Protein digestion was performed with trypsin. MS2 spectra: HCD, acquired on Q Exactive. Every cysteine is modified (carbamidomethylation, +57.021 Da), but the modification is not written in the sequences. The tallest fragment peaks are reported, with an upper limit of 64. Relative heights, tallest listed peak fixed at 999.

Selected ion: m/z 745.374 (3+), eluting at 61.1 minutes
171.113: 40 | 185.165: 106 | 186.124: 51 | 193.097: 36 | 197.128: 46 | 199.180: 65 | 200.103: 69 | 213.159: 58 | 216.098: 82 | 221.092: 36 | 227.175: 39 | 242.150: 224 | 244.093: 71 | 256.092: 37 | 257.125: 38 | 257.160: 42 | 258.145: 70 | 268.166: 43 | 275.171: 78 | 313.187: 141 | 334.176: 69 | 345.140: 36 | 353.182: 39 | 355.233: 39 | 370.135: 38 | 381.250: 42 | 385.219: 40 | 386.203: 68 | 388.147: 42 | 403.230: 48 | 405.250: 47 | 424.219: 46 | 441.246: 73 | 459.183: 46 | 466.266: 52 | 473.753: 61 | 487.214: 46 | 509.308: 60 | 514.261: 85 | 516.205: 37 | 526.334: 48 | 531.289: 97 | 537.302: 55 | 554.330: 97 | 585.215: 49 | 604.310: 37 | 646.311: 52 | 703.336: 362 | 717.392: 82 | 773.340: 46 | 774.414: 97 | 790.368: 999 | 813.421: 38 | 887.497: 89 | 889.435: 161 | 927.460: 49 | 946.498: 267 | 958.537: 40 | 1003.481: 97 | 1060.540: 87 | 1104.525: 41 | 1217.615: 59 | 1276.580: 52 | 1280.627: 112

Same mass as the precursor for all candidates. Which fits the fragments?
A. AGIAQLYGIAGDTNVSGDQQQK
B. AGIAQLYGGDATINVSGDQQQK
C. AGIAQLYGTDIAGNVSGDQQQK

A

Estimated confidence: 0.99
Interpreted peaks:
* 790.368 = y7
* 703.336 = y6
* 242.150 = b3
* 889.435 = y8
* 313.187 = b4
* 774.414 = b8
* 531.289 = y4
* 1003.481 = y9
* 554.330 = b6
* 887.497 = b9
* 514.261 = y4-NH3
* 216.098 = internal TN
* 717.392 = b7
* 275.171 = y2
* 441.246 = b5
* 244.093 = internal DQ
* 258.145 = y2-NH3
* 200.103 = internal AQ
* 334.176 = internal LYG
* 386.203 = y3-NH3
* 537.302 = b6-NH3
* 1276.580 = y12
* 646.311 = y5
* 526.334 = a6
* 403.230 = y3
* 424.219 = b5-NH3
* 773.340 = y7-NH3
* 388.147 = internal GDTN
* 257.160 = y2-H2O
* 1104.525 = y10
* 171.113 = internal GI
* 958.537 = b10
* 385.219 = y3-H2O
* 257.125 = internal QQ
* 345.140 = internal AGDT
* 221.092 = internal YG
* 193.097 = internal YG-CO
Looks chimeric with: ILQPGADEDITGVNGSM[+15.9949]YLVK, 3+, precursor 746.05. Ions: b2 227.175, b3 355.233, b5 509.308, y7 813.421, y8 927.460